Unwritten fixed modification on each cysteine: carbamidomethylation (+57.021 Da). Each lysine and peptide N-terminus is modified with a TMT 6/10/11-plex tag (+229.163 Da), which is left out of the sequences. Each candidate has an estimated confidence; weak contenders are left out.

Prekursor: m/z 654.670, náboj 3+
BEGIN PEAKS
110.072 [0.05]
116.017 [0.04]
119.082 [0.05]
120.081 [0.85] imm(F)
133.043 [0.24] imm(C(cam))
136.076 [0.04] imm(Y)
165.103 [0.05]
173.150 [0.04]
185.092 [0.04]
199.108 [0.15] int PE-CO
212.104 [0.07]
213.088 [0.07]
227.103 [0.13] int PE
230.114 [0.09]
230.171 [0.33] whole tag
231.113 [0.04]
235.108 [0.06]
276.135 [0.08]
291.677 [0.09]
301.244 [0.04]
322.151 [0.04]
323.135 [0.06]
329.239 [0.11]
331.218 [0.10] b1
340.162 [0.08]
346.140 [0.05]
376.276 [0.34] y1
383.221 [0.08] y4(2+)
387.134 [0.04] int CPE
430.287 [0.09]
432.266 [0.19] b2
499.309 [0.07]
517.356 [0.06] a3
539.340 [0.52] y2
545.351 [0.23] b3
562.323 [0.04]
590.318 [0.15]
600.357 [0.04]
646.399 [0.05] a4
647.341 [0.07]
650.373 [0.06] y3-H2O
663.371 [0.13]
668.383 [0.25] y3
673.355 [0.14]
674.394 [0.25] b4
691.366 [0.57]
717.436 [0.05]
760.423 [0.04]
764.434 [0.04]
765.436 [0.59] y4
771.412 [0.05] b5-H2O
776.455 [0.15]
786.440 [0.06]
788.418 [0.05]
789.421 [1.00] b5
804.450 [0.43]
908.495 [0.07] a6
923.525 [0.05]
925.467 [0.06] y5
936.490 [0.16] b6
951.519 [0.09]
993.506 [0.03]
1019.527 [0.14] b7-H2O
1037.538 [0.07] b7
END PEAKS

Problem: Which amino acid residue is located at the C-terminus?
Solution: Lysine, K.

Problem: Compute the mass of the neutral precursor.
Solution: (m/z − 1.00728) × 3 = 1960.988 Da.

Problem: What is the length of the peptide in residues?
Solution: The peptide is 12 residues long.

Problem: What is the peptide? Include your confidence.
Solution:
1. TTLEN(+0.98)FTCPEYK: 99%

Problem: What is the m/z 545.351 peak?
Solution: The m/z 545.351 peak is b3, meaning the first 3 residues (TTL), charge 1+.